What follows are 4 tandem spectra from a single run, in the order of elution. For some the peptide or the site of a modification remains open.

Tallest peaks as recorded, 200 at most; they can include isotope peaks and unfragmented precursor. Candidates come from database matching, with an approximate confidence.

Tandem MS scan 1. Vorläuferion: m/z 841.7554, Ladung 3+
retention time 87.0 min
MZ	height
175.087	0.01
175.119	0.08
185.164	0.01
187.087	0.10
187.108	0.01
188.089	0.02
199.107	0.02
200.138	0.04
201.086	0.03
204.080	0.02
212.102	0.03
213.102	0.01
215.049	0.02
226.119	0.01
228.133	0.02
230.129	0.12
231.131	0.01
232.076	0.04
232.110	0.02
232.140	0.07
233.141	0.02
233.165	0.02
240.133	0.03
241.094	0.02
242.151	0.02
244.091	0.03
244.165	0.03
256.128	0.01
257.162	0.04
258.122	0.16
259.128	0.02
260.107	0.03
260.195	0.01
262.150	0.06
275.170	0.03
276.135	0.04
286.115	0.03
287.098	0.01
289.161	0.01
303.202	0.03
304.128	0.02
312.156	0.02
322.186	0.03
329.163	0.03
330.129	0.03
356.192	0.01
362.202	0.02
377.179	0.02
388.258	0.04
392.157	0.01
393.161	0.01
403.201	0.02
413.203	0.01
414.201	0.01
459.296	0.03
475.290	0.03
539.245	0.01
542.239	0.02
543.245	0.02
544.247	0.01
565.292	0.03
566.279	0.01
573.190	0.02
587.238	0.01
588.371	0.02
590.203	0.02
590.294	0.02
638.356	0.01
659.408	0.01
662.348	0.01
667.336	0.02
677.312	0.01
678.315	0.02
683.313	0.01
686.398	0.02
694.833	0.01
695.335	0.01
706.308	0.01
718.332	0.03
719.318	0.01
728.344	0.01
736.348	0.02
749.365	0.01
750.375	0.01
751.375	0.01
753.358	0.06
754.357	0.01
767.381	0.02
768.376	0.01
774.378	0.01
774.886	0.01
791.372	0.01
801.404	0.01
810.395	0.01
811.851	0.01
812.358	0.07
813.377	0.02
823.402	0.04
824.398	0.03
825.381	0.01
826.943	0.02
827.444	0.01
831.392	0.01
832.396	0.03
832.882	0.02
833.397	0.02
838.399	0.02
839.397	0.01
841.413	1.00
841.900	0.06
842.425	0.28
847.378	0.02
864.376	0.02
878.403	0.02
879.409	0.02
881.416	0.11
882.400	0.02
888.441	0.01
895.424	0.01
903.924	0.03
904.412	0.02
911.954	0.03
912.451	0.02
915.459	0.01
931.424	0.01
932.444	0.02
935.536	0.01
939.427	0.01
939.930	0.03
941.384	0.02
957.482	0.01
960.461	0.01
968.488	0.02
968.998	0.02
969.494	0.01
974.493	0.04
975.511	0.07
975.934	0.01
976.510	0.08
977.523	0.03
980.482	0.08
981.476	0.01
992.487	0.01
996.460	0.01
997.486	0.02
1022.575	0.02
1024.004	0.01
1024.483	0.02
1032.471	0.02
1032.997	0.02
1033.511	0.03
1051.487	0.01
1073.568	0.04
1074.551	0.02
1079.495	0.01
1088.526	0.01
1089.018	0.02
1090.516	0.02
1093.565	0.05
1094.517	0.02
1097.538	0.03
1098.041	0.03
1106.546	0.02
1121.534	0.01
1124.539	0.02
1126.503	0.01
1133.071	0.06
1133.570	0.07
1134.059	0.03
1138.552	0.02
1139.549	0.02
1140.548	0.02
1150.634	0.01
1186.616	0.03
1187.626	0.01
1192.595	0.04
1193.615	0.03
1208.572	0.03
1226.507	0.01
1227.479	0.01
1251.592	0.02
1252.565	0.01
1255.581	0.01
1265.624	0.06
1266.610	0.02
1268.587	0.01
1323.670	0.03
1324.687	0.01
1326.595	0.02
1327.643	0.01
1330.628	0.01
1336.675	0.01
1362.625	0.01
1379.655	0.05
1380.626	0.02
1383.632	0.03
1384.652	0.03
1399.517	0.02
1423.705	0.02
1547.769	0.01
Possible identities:
1) AWAEELFQSHHLSANDNLAIQK with an M+1 precursor, probability 45%
Interpreted peaks: 275.170 y(2), 388.258 y(3), 459.296 y(4), 1073.568 y(10), 1186.616 y(11), 1323.670 y(12), 662.348 y(12)(2+), 1547.769 y(14), 911.954 y(16)(2+), 968.488 y(17)(2+), 1097.538 y(19)(2+), 1133.071 y(20)(2+), 258.122 b(2), 329.163 b(3), 587.238 b(5), 847.378 b(7), 975.934 b(17)(2+), 1032.471 b(18)(2+), 1124.539 b(20)(2+), 1024.004 y(18)-H2O(2+), 1088.526 y(19)-H2O(2+), 230.129 a(2), 841.413 prec(3+), 231.131 a(2) M+1, 259.128 b(2) M+1, 912.451 y(16)(2+) M+1, 968.998 y(17)(2+) M+1, 969.494 y(17)(2+) M+2, 1089.018 y(19)-H2O(2+) M+1, 1098.041 y(19)(2+) M+1, 1133.570 y(20)(2+) M+1, 1187.626 y(11) M+1

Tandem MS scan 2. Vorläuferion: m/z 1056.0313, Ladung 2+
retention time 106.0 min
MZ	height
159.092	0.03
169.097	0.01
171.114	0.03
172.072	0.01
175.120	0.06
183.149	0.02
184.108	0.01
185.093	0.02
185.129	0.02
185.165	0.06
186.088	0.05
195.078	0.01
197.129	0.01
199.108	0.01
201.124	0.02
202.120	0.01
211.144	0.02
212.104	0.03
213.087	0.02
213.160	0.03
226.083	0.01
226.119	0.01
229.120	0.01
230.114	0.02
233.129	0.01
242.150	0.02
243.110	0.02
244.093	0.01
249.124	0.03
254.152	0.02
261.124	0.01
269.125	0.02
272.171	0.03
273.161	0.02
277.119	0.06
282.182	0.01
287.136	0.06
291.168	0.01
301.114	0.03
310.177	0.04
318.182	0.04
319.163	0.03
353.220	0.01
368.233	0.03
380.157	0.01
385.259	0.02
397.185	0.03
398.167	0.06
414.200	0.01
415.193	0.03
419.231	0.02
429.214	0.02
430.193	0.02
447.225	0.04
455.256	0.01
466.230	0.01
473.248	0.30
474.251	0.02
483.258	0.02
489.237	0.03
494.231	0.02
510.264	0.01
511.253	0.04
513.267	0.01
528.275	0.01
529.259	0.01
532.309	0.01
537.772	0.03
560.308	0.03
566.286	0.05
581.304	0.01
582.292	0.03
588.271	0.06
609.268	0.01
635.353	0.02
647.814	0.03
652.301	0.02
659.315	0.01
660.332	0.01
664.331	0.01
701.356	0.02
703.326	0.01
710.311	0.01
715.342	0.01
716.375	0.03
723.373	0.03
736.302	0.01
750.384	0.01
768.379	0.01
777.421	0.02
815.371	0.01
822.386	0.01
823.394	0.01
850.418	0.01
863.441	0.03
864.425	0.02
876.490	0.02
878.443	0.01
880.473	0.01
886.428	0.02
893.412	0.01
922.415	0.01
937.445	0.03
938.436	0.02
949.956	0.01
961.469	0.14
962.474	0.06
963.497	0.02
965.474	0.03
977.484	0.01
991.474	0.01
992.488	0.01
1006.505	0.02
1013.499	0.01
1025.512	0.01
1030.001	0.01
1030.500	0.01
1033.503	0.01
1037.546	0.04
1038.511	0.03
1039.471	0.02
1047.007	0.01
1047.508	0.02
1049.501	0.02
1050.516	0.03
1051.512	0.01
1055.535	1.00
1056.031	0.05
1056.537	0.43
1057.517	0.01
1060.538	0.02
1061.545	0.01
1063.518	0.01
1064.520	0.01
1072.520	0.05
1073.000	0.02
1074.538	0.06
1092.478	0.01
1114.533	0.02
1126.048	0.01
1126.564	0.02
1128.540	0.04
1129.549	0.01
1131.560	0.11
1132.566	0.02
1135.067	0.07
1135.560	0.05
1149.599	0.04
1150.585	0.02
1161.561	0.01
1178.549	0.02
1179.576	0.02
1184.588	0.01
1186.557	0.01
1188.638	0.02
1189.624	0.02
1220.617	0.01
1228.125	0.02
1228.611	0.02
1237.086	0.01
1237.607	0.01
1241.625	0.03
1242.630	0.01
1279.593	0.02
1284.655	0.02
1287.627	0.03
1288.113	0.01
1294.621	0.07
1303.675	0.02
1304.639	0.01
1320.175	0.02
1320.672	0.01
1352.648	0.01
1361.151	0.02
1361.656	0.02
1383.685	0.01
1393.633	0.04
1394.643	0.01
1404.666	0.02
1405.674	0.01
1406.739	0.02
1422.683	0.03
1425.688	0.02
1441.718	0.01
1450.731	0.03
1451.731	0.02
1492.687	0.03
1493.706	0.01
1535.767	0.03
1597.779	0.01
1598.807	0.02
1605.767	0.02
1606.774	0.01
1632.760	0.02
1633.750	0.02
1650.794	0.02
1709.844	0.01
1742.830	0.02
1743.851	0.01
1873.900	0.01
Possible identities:
1) VIGNEFFDKVPYLDYYK with an M+1 precursor, probability 98%
PTMs: none | Share of listed intensity explained: 36% | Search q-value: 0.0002
Interpreted peaks: 310.177 y(2), 473.248 y(3), 588.271 y(4), 701.356 y(5), 864.425 y(6), 961.469 y(7), 1060.538 y(8), 1188.638 y(9), 1303.675 y(10), 1450.731 y(11), 1597.779 y(12), 213.160 b(2), 513.267 b(5), 660.332 b(6), 1050.516 b(9), 1149.599 b(10), 1709.844 y(13)-NH3, 1033.503 b(9)-NH3, 185.165 a(2), 1047.007 prec-NH3(2+), 1055.535 prec(2+), 301.114 internal GNE, 414.200 internal IGNE, 489.237 internal PYLD, 652.301 internal PYLDY, 474.251 y(3) M+1, 962.474 y(7) M+1, 1047.508 prec-NH3(2+) M+1, 1051.512 b(9) M+1, 1056.031 prec(2+) M+1, 1061.545 y(8) M+1, 1451.731 y(11) M+1

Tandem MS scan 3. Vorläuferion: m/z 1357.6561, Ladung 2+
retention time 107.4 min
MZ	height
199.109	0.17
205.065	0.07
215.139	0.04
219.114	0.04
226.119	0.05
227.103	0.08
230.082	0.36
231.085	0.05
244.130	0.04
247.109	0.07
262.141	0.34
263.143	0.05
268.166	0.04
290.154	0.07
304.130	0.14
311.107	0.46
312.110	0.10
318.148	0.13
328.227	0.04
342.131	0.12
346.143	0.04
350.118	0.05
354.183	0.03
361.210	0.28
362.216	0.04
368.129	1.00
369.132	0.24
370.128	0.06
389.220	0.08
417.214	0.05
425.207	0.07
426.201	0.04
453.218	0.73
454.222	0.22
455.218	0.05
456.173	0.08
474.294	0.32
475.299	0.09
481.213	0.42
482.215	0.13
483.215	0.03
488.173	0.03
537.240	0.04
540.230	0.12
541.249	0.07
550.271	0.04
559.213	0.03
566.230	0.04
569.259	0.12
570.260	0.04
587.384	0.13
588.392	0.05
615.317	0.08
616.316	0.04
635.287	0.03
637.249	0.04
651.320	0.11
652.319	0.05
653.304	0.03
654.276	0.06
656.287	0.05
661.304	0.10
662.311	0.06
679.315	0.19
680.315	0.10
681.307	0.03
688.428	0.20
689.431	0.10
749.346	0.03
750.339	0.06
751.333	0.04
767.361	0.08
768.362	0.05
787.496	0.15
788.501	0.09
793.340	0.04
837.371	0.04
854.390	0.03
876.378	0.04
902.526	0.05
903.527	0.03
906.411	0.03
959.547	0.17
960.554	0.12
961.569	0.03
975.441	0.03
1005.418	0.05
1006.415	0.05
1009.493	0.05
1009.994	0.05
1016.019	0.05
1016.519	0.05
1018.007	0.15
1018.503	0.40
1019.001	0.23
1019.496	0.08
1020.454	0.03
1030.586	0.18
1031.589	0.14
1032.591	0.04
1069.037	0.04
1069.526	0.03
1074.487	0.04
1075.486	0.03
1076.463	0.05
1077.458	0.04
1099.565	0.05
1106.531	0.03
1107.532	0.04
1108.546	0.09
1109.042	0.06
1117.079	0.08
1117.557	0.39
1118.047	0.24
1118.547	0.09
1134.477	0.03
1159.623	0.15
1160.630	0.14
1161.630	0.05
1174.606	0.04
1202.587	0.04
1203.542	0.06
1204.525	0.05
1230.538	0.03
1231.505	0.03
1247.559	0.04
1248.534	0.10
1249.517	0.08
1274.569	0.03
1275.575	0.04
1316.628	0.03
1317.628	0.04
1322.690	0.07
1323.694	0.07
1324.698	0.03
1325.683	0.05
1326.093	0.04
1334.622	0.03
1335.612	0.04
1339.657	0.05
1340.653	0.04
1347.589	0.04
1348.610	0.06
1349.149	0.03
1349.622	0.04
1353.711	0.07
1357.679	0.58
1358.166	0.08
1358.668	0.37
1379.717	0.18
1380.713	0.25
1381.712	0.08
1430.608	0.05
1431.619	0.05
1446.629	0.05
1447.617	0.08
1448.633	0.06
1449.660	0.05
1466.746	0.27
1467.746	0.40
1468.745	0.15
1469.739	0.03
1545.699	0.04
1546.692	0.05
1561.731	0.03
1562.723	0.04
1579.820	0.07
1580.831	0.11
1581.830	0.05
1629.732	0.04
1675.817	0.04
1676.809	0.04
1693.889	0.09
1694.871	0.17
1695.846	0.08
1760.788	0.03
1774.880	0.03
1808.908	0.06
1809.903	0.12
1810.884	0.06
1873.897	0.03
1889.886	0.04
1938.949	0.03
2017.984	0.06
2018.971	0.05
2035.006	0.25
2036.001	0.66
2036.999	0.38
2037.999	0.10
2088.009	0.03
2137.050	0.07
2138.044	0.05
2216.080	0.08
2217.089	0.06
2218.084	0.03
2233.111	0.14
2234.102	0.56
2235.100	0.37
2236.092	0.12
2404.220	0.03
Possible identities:
1) YM[+15.9949]GLPTPEDNLSGYEAGDVTLLVDK with an M+1 precursor, probability 55%
2) YM[+15.9949]GLPTPEDN[+0.9840]LSGYEAGDVTLLVDK, probability 45%
The 1 Da shift has two readings: isotope or deamidation.
Species: Bombyx mori
Interpreted peaks under the best match: 262.141 y(2), 361.210 y(3), 474.294 y(4), 587.384 y(5), 688.428 y(6), 787.496 y(7), 902.526 y(8), 959.547 y(9), 1030.586 y(10), 1159.623 y(11), 1322.690 y(12), 1379.717 y(13), 1466.746 y(14), 1579.820 y(15), 1693.889 y(16), 1808.908 y(17), 2035.006 y(19), 1018.007 y(19)(2+), 2233.111 y(21), 311.107 b(2), 368.129 b(3), 481.213 b(4), 679.315 b(6), 1020.454 b(9), 1134.477 b(10), 1247.559 b(11), 244.130 y(2)-H2O, 2017.984 y(19)-NH3, 1009.493 y(19)-NH3(2+), 2216.080 y(21)-NH3, 1108.546 y(21)-NH3(2+), 247.109 b(2)-CH4SO, 304.130 b(3)-CH4SO, 350.118 b(3)-H2O, 417.214 b(4)-CH4SO, 615.317 b(6)-CH4SO, 661.304 b(6)-H2O, 1230.538 b(11)-NH3, 453.218 a(4), 651.320 a(6), 199.109 internal PT, 205.065 internal M[+15.9949]G, 215.139 internal TL, 227.103 internal PE, 268.166 internal GLP, 318.148 internal M[+15.9949]GL, 328.227 internal TLL, 342.131 internal PED, 425.207 internal PTPE, 456.173 internal PEDN, 540.230 internal PTPED, 569.259 internal PEDNL, 654.276 internal PTPEDN, 263.143 y(2) M+1, 312.110 b(2) M+1, 362.216 y(3) M+1, 369.132 b(3) M+1, 454.222 a(4) M+1, 475.299 y(4) M+1, 482.215 b(4) M+1, 483.215 b(4) M+2, 570.260 internal PEDNL M+1, 588.392 y(5) M+1, 616.316 b(6)-CH4SO M+1, 652.319 a(6) M+1, 662.311 b(6)-H2O M+1, 680.315 b(6) M+1, 689.431 y(6) M+1, 788.501 y(7) M+1, 903.527 y(8) M+1, 960.554 y(9) M+1, 1009.994 y(19)-NH3(2+) M+1, 1018.503 y(19)(2+) M+1, 1019.001 y(19)(2+) M+2, 1019.496 y(19)(2+) M+3, 1031.589 y(10) M+1, 1032.591 y(10) M+2, 1109.042 y(21)-NH3(2+) M+1, 1160.630 y(11) M+1, 1161.630 y(11) M+2, 1323.694 y(12) M+1, 1324.698 y(12) M+2, 1380.713 y(13) M+1, 1381.712 y(13) M+2, 1467.746 y(14) M+1, 1468.745 y(14) M+2, 1469.739 y(14) M+3, 1580.831 y(15) M+1, 1581.830 y(15) M+2, 1809.903 y(17) M+1, 2018.971 y(19)-NH3 M+1, 2036.001 y(19) M+1, 2036.999 y(19) M+2, 2037.999 y(19) M+3, 2217.089 y(21)-NH3 M+1, 2218.084 y(21)-NH3 M+2, 2234.102 y(21) M+1, 2235.100 y(21) M+2, 2236.092 y(21) M+3

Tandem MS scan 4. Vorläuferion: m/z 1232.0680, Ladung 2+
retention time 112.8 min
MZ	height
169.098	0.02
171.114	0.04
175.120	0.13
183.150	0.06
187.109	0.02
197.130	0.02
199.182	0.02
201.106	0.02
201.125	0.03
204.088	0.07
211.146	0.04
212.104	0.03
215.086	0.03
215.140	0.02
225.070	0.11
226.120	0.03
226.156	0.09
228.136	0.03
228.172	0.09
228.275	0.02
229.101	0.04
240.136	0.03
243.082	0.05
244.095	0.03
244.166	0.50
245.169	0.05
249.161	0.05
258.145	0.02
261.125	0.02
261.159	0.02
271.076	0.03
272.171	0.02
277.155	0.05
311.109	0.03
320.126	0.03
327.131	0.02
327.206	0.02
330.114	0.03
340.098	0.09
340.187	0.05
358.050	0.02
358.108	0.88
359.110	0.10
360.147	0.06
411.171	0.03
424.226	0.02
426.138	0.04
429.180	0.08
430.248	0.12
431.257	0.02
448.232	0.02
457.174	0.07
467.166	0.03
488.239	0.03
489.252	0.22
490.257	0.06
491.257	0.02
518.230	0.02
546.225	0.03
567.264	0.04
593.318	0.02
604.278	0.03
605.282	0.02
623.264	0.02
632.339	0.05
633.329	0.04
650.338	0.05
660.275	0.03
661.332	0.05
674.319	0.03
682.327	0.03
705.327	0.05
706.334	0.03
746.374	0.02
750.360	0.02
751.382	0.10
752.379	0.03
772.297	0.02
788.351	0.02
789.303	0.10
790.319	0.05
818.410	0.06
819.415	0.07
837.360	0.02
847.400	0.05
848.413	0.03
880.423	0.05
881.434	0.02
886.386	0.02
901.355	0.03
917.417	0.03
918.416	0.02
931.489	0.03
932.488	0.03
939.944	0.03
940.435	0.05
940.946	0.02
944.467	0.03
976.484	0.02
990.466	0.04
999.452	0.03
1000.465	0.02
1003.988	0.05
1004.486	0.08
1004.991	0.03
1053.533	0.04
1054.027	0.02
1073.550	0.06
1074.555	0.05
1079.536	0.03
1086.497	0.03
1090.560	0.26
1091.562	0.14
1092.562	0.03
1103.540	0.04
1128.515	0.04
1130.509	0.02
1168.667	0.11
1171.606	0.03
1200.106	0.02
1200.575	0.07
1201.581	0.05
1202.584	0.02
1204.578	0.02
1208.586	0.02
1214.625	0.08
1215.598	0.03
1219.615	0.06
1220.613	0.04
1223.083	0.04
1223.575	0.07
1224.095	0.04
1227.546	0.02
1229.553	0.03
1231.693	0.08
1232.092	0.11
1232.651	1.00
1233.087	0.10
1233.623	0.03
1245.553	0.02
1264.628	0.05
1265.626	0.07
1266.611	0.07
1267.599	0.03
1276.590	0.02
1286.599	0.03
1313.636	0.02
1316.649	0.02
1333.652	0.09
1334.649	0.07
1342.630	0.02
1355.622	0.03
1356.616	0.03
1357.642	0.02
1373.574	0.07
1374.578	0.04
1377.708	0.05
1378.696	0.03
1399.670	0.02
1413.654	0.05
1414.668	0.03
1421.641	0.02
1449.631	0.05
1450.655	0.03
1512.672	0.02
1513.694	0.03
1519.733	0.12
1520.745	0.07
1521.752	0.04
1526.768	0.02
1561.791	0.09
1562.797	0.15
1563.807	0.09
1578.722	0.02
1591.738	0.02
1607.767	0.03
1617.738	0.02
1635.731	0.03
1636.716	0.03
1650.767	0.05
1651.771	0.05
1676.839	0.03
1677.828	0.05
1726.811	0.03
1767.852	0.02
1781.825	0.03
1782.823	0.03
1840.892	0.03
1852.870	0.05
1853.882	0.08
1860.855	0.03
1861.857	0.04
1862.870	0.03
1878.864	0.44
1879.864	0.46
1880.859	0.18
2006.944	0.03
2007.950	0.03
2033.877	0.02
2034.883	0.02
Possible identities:
1) GVN[+0.9840]GFM[+15.9949]YDPSIGEFILTDPNMK with an M+1 precursor, probability 70%
Interpreted peaks: 489.252 y(4), 604.278 y(5), 705.327 y(6), 818.410 y(7), 931.489 y(8), 1264.628 y(11), 1377.708 y(12), 1561.791 y(14), 1676.839 y(15), 901.355 b(8), 261.125 y(2)-NH3, 2006.944 b(19)-CH4SO, 490.257 y(4) M+1, 491.257 y(4) M+2, 605.282 y(5) M+1, 706.334 y(6) M+1, 819.415 y(7) M+1, 932.488 y(8) M+1, 1265.626 y(11) M+1, 1562.797 y(14) M+1, 1563.807 y(14) M+2, 1677.828 y(15) M+1, 2007.950 b(19)-CH4SO M+1

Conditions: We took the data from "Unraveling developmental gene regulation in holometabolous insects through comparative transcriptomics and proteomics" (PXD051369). Sample: Bombyx mori. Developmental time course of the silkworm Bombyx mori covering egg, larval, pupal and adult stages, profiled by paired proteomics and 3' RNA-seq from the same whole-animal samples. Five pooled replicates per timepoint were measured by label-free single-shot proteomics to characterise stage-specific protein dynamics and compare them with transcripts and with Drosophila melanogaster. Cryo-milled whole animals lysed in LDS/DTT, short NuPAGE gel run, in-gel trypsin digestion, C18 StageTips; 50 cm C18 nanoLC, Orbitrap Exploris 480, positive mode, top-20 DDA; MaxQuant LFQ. Experimental condition: material: whole animal; time: pupa, day 3 post-pupation; stage: pupa. Digestion protease: trypsin. Data were collected with HCD fragmentation on Orbitrap Exploris 480.